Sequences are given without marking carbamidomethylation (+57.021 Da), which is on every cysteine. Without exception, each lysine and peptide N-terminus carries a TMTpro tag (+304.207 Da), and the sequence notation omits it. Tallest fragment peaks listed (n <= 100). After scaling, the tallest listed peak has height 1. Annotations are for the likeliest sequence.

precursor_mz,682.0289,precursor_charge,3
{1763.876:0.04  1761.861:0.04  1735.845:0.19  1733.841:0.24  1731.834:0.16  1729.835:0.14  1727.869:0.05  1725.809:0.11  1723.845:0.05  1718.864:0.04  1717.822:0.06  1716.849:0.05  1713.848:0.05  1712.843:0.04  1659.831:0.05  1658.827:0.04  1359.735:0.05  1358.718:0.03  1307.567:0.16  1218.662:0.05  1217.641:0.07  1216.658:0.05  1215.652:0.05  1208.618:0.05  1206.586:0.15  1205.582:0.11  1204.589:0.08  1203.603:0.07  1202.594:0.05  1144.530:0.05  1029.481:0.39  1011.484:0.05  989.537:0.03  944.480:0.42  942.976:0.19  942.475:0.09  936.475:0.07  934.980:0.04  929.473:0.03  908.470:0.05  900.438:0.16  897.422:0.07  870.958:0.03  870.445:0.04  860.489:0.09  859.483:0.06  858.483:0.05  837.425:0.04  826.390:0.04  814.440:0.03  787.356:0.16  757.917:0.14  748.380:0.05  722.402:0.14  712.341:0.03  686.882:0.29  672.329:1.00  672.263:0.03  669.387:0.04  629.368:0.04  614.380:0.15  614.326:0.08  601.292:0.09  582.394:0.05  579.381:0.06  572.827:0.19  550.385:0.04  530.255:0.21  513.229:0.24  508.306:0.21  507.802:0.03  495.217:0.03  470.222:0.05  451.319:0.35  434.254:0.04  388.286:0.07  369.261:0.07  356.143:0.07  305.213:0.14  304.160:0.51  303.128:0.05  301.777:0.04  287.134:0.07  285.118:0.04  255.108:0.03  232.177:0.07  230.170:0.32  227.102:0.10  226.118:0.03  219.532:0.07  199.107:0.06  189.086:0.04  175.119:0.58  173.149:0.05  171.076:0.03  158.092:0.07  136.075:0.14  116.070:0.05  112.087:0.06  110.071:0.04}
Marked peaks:
m/z 112.087: immonium R-NH3
m/z 136.075: immonium Y
m/z 158.092: y1-NH3
m/z 175.119: y1
m/z 199.107: internal-PE-CO
m/z 227.102: internal-PE
m/z 287.134: y2-NH3
m/z 304.160: y2
m/z 305.213: tag ion
m/z 356.143: internal-PEE
m/z 369.261: b1 2+
m/z 508.306: b3 2+
m/z 513.229: y4-NH3
m/z 530.255: y4
m/z 572.827: b4 2+
m/z 601.292: y5
m/z 629.368: b5 2+
m/z 672.329: y6
m/z 686.882: b6 2+
m/z 722.402: b7 2+
m/z 757.917: b8 2+
m/z 787.356: y7
m/z 870.958: b10 2+
m/z 900.438: y8
m/z 1029.481: y9
m/z 1307.567: y11
Shortlist:
1. KYDEIDAAPEER | 0.90
Chemical formula: C77[13C]14H144N18[15N]4O30 | Calculated monoisotopic mass: 2043.0770 Da | Precursor error: -5.9 ppm | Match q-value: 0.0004

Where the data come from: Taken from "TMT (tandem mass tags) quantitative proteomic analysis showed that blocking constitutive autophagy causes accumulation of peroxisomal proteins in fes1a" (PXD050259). The analysed material came from Arabidopsis thaliana. Sample conditions: material: seedlings; medium: MS solid medium. Enzymatic digestion was performed using trypsin. The measurements used Q Exactive HF as the mass spectrometer and HCD for fragmentation.